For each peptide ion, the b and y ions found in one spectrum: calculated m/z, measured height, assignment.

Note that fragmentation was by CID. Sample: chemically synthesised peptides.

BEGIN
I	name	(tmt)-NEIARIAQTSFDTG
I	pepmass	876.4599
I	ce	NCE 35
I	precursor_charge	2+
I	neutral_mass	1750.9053
Peak;mass/charge;RelativeIntensity;label
1;344.21;1;b1
2;473.26;4;b2
3;563.33;3;b8^2
4;586.34;3;b3
5;613.86;2;b9^2
6;627.26;1;y6
7;657.38;9;b4
8;704.86;1;y13^2
9;730.91;6;b11^2
10;788.42;100;b12^2
11;813.48;3;b5
12;826.36;2;y8
13;838.94;12;b13^2
14;926.56;2;b6
15;997.60;4;b7
16;1125.66;4;b8
17;1166.58;2;y11
18;1226.71;1;b9
19;1279.66;2;y12
20;1408.71;1;y13
END

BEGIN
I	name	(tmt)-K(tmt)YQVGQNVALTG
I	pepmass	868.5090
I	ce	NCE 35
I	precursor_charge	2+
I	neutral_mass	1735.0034
Peak;mass/charge;RelativeIntensity;label
1;581.85;6;b6^2
2;587.43;4;b1
3;638.87;39;b7^2
4;688.41;66;b8^2
5;702.38;1;y7
6;723.93;100;b9^2
7;750.49;2;b2
8;780.47;86;b10^2
9;830.99;42;b11^2
10;878.55;4;b3
11;977.62;8;b4
12;1034.64;2;b5
13;1162.70;4;b6
14;1276.74;2;b7
15;1375.81;3;b8
16;1446.85;2;b9
END

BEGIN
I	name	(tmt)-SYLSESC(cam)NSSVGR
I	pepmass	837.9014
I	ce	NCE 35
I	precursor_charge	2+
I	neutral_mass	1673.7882
Peak;mass/charge;RelativeIntensity;label
1;317.20;32;b1
2;331.21;4;y3
3;390.18;1;y7^2
4;418.24;16;y4
5;480.27;64;b2
6;505.27;12;y5
7;593.35;74;b3
8;619.32;14;y6
9;680.38;37;b4
10;779.35;20;y7
11;809.42;81;b5
12;866.38;97;y8
13;896.46;29;b6
14;995.42;30;y9
15;1056.49;19;b7
16;1082.45;100;y10
17;1170.53;17;b8
18;1195.54;54;y11
19;1257.56;14;b9
20;1344.59;13;b10
21;1358.60;41;y12
22;1443.66;8;b11
23;1500.68;20;b12
END

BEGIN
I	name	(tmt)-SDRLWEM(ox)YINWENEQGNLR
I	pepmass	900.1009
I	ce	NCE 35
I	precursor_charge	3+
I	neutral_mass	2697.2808
Peak;mass/charge;RelativeIntensity;label
1;432.23;83;b2
2;459.27;17;y4
3;508.77;67;b6^2
4;582.29;33;b7^2
5;587.33;50;y5
6;588.33;17;b3
7;663.82;33;b8^2
8;701.41;17;b4
9;716.37;33;y6
10;720.36;67;b9^2
11;768.37;17;y12^2
12;777.38;83;b10^2
13;830.41;100;y7
14;870.42;67;b11^2
15;934.95;50;b12^2
16;959.45;83;y8
17;991.97;33;b13^2
18;999.44;17;y15^2
19;1016.54;33;b6
20;1056.49;50;b14^2
21;1120.52;17;b15^2
22;1134.04;33;y17^2
23;1145.53;67;y9
24;1206.05;17;b17^2
25;1259.58;83;y10
26;1262.59;50;b18^2
27;1372.66;17;y11
END

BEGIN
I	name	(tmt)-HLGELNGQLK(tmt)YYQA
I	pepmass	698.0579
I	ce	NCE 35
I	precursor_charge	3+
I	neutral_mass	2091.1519
Peak;mass/charge;RelativeIntensity;label
1;218.11;4;y2
2;333.69;3;b4^2
3;367.23;3;b1
4;381.18;10;y3
5;390.23;5;b5^2
6;447.26;11;b6^2
7;475.77;10;b7^2
8;480.31;3;b2
9;507.79;4;y6^2
10;537.33;2;b3
11;539.80;35;b8^2
12;544.24;12;y4
13;571.82;89;y7^2
14;596.34;45;b9^2
15;600.33;12;y8^2
16;657.36;16;y9^2
17;666.38;46;b4
18;713.90;2;y10^2
19;774.97;100;b10^2
20;778.42;2;y11^2
21;779.46;9;b5
22;806.93;1;y12^2
23;856.50;88;b11^2
24;863.47;2;y13^2
25;893.50;8;b6
26;901.50;25;y5
27;938.03;86;b12^2
28;950.53;3;b7
29;1014.58;10;y6
30;1078.58;4;b8
31;1142.64;1;y7
32;1199.66;1;y8
END

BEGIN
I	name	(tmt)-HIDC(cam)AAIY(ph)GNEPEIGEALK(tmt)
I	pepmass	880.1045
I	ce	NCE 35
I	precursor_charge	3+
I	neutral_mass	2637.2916
Peak;mass/charge;RelativeIntensity;label
1;298.17;1;b3^2
2;345.22;2;y4^2
3;367.23;2;b1
4;373.73;1;y5^2
5;376.28;42;y1
6;378.19;3;b4^2
7;413.71;3;b5^2
8;430.28;3;y6^2
9;449.23;4;b6^2
10;480.31;4;b2
11;489.36;20;y2
12;494.80;2;y7^2
13;543.32;30;y8^2
14;560.40;22;y3
15;595.34;6;b3
16;607.85;3;y9^2
17;627.28;19;b8^2
18;655.79;8;b9^2
19;664.87;5;y10^2
20;689.44;10;y4
21;693.38;11;y11^2
22;712.82;14;b10^2
23;746.46;62;y5
24;755.37;9;b4
25;777.34;100;b11^2
26;814.89;22;y12^2
27;825.86;15;b12^2
28;826.41;39;b5
29;859.55;74;y6
30;871.43;34;y13^2
31;890.38;18;b13^2
32;897.45;15;b6
33;906.95;6;y14^2
34;942.47;3;y15^2
35;946.93;53;b14^2
36;975.44;19;b15^2
37;988.59;6;y7
38;1010.53;28;b7
39;1022.49;6;y16^2
40;1039.96;15;b16^2
41;1075.48;39;b17^2
42;1080.00;2;y17^2
43;1085.64;61;y8
44;1132.02;41;b18^2
45;1136.54;2;y18^2
46;1214.68;6;y9
47;1253.56;17;b8
48;1310.58;4;b9
49;1328.73;2;y10
50;1385.75;10;y11
51;1424.62;6;b10
52;1553.67;25;b11
53;1628.78;1;y12
END

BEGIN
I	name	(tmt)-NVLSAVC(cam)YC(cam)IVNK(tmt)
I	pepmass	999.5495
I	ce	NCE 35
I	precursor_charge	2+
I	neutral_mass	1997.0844
Peak;mass/charge;RelativeIntensity;label
1;344.21;32;b1
2;376.28;24;y1
3;443.28;39;b2
4;490.32;29;y2
5;556.37;51;b3
6;589.39;33;y3
7;593.30;3;y7^2
8;642.84;3;y8^2
9;643.40;38;b4
10;678.35;3;y9^2
11;702.47;13;y4
12;714.43;68;b5
13;721.87;2;y10^2
14;778.41;3;y11^2
15;813.50;92;b6
16;827.95;10;y12^2
17;862.50;35;y5
18;973.53;44;b7
19;1025.57;34;y6
20;1136.60;23;b8
21;1185.60;100;y7
22;1284.66;51;y8
23;1296.63;15;b9
24;1355.70;39;y9
25;1409.71;23;b10
26;1442.73;89;y10
27;1508.78;32;b11
28;1555.82;60;y11
29;1622.82;20;b12
30;1654.89;14;y12
END

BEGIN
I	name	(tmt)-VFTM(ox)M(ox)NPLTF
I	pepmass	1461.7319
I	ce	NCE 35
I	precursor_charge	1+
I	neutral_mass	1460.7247
Peak;mass/charge;RelativeIntensity;label
1;476.31;8;b2
2;477.27;1;y4
3;577.35;13;b3
4;724.39;13;b4
5;871.43;10;b5
6;885.38;1;y7
7;985.47;66;b6
8;986.43;8;y8
9;1082.52;6;b7
10;1133.50;9;y9
11;1195.61;53;b8
12;1296.65;100;b9
END

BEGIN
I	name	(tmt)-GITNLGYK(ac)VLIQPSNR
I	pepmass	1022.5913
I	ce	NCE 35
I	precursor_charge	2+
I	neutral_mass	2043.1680
Peak;mass/charge;RelativeIntensity;label
1;287.19;5;b1
2;376.19;9;y3
3;400.28;27;b2
4;473.25;100;y4
5;501.32;22;b3
6;548.83;4;y9^2
7;601.31;40;y5
8;609.36;1;b9^2
9;615.37;43;b4
10;714.39;34;y6
11;715.41;29;y12^2
12;722.44;2;b11^2
13;728.45;48;b5
14;785.47;23;b6
15;786.47;31;b12^2
16;827.47;49;y7
17;878.51;2;b14^2
18;879.50;2;y15^2
19;926.54;20;y8
20;948.54;19;b7
21;1096.65;14;y9
22;1118.64;22;b8
23;1217.71;26;b9
24;1259.71;7;y10
25;1316.73;31;y11
26;1330.79;23;b10
27;1429.82;6;y12
28;1443.88;19;b11
29;1543.86;3;y13
30;1571.94;6;b12
31;1644.91;4;y14
32;1757.99;5;y15
33;1870.06;3;b15
END

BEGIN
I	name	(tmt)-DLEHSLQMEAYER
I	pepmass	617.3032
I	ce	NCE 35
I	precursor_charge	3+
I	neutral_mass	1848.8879
Peak;mass/charge;RelativeIntensity;label
1;304.16;3;y2
2;345.20;7;b1
3;362.70;53;b4^2
4;406.21;74;b5^2
5;458.28;5;b2
6;462.75;15;b6^2
7;463.71;9;y7^2
8;467.22;11;y3
9;520.25;3;y8^2
10;526.78;100;b7^2
11;538.26;25;y4
12;563.76;3;y9^2
13;587.32;38;b3
14;592.30;15;b8^2
15;632.29;7;y10^2
16;656.82;14;b9^2
17;667.30;37;y5
18;692.34;19;b10^2
19;696.81;2;y11^2
20;724.38;21;b4
21;753.36;3;y12^2
22;773.87;7;b11^2
23;798.35;61;y6
24;811.41;7;b5
25;838.40;17;b12^2
26;924.50;6;b6
27;926.40;50;y7
28;1039.49;18;y8
29;1052.56;1;b7
30;1126.52;13;y9
END

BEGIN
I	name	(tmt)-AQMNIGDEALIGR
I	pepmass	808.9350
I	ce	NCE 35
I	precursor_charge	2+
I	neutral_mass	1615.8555
Peak;mass/charge;RelativeIntensity;label
1;232.14;1;y2
2;301.21;12;b1
3;329.70;1;y6^2
4;345.22;5;y3
5;387.21;1;y7^2
6;415.72;2;y8^2
7;429.27;20;b2
8;458.31;6;y4
9;472.26;3;y9^2
10;529.35;33;y5
11;560.31;14;b3
12;594.81;3;y11^2
13;658.39;100;y6
14;674.35;33;b4
15;773.42;19;y7
16;787.43;68;b5
17;830.44;31;y8
18;844.45;18;b6
19;943.52;18;y9
20;959.48;89;b7
21;1057.56;18;y10
22;1088.52;22;b8
23;1159.56;18;b9
24;1188.60;15;y11
25;1272.65;14;b10
26;1316.66;10;y12
27;1385.73;7;b11
28;1442.75;9;b12
END

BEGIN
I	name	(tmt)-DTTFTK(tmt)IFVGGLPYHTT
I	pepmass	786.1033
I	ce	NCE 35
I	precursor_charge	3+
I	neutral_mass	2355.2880
Peak;mass/charge;RelativeIntensity;label
1;345.20;2;b1
2;358.17;2;y3
3;576.84;6;b6^2
4;618.29;8;y5
5;633.38;14;b7^2
6;694.36;1;b4
7;706.91;11;b8^2
8;731.37;18;y6
9;756.45;24;b9^2
10;813.47;38;b11^2
11;845.42;3;y8
12;870.01;100;b12^2
13;918.54;6;b13^2
14;944.48;2;y9
15;1000.07;58;b14^2
16;1006.56;3;y16^2
17;1068.60;3;b15^2
18;1091.55;5;y10
END

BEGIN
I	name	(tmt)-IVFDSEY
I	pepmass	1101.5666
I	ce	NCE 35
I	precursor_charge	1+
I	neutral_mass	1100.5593
Peak;mass/charge;RelativeIntensity;label
1;343.25;11;b1
2;442.32;20;b2
3;589.39;13;b3
4;660.25;1;y5
5;704.42;100;b4
6;791.45;20;b5
7;920.49;59;b6
END